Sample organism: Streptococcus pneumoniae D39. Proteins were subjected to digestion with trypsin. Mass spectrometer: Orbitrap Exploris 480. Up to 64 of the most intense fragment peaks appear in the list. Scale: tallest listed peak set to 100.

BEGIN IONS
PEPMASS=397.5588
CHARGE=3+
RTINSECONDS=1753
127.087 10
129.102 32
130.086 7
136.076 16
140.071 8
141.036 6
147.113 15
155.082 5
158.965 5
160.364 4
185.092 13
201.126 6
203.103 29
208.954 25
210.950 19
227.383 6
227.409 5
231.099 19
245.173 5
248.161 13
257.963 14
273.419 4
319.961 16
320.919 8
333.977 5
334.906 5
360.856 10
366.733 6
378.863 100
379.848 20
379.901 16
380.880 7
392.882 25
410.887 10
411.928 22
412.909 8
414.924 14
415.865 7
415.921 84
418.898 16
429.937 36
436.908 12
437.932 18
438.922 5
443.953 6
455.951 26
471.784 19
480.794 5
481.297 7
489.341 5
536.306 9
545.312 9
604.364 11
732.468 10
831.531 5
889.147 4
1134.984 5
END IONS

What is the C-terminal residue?
That is lysine (K).

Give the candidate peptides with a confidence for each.
TEEVKDKLTK
Probability: 0.99
Next best: nothing close

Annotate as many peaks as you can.
147.113 (y1), 248.161 (y2), 489.341 (y4), 245.173 (y4^2), 604.364 (y5), 732.468 (y6), 366.733 (y6^2), 831.531 (y7), 480.794 (y8^2), 545.312 (y9^2), 231.099 (b2), 129.102 (y1-18), 130.086 (y1-17), 471.784 (y8-18^2), 536.306 (y9-18^2), 203.103 (a2)

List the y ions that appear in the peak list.
y1, y2, y4, y5, y6, y7, y8 and y9.

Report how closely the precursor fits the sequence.
m/z calculated: 397.5591. Resulting error: -0.7 ppm.

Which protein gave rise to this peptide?
Ribosomal RNA small subunit methyltransferase A (rsmA, Q04II4), residues 248 to 257.

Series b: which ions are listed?
b2.